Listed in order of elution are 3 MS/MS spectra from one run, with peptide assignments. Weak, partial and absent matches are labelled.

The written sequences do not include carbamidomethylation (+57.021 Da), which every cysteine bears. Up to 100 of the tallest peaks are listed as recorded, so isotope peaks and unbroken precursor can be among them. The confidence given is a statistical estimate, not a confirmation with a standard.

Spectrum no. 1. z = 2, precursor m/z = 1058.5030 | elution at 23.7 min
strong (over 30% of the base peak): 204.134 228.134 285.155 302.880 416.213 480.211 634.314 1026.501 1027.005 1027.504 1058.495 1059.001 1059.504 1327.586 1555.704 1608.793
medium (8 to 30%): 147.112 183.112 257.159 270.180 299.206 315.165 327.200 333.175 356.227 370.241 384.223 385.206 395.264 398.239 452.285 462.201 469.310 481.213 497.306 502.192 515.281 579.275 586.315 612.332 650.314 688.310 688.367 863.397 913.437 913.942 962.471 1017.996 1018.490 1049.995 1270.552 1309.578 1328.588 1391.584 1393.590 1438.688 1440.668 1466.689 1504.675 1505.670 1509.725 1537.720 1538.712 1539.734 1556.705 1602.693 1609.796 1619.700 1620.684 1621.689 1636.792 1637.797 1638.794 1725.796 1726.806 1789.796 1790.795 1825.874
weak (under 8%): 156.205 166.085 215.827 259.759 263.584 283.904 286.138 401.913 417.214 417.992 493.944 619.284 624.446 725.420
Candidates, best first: none found

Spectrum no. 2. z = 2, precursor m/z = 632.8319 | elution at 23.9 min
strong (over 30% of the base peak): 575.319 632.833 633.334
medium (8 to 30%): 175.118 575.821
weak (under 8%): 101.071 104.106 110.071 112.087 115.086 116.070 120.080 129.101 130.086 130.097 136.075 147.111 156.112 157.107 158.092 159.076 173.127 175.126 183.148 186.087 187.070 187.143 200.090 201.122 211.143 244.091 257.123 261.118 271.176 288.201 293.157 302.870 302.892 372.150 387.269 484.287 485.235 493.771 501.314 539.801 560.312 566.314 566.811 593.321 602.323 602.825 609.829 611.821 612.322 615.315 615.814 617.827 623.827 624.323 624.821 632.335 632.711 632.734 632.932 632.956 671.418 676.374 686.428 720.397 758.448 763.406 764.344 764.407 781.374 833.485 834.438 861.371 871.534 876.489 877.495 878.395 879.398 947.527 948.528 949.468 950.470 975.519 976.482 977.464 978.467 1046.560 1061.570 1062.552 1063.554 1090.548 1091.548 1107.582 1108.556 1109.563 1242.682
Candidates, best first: no confident match

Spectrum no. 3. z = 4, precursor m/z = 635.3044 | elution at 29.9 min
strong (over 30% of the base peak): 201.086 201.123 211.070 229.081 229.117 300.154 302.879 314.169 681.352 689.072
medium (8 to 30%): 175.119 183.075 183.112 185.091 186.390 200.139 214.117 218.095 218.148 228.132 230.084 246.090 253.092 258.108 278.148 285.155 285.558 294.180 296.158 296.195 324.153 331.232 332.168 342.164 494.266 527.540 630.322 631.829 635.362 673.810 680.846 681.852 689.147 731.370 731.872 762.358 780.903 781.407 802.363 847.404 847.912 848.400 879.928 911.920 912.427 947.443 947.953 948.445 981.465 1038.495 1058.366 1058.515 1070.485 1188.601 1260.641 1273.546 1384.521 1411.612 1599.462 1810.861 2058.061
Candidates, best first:
1. VEAVNMAEGIIHDTETKM[Oxidation]EEFK with an M+1 precursor	85%
Modifications: oxidation on M18 | From protein: Stress-70 protein, mitochondrial (Hspa9, P38647) | Species: Mus musculus
Fragment matches:
294.180: y2
1273.546: y10
762.358: y12^2
847.404: y14^2
911.920: y15^2
947.443: y16^2
229.117: b2
300.154: b3
879.928: y15-CH4SO^2
201.123: a2
258.108: AEG internal
285.155: AVN internal
847.912: y14^2 M+1
912.427: y15^2 M+1

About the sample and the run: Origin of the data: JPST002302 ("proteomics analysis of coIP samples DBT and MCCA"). Species sampled: Mus musculus. Recorded for this sample: genotype: wild type; treatment: anti-DBT antibody pull-down. Enzymatic digestion was performed using trypsin. Fragmentation: HCD; instrument: Q Exactive.